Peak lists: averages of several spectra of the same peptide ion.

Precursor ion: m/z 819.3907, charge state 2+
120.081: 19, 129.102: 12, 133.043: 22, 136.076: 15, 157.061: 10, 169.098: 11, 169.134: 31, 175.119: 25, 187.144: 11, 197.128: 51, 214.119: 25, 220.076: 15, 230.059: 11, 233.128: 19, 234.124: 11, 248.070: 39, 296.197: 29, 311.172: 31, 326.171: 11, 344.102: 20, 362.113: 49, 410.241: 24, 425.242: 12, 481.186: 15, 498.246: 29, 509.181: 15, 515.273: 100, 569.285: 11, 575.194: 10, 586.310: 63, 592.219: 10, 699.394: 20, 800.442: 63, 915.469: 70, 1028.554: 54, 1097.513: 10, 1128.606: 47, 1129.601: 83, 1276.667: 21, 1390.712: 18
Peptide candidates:
1. C(cam)SNFTLDTIAPGWR 99%
Bond coverage: 10 of 13
Species: Escherichia coli
Marked peaks:
175.119: y1
515.273: y4
586.310: y5
699.394: y6
800.442: y7
915.469: y8
1028.554: y9
1129.601: y10
1276.667: y11
1390.712: y12
248.070: b2
362.113: b3
509.181: b4
498.246: y4-NH3
569.285: y5-NH3
230.059: b2-H2O
344.102: b3-H2O
592.219: b5-H2O
133.043: a1
220.076: a2
481.186: a4
169.098: int(AP)
120.081: imm F

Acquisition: Sample from Escherichia coli. Fragmentation technique: HCD.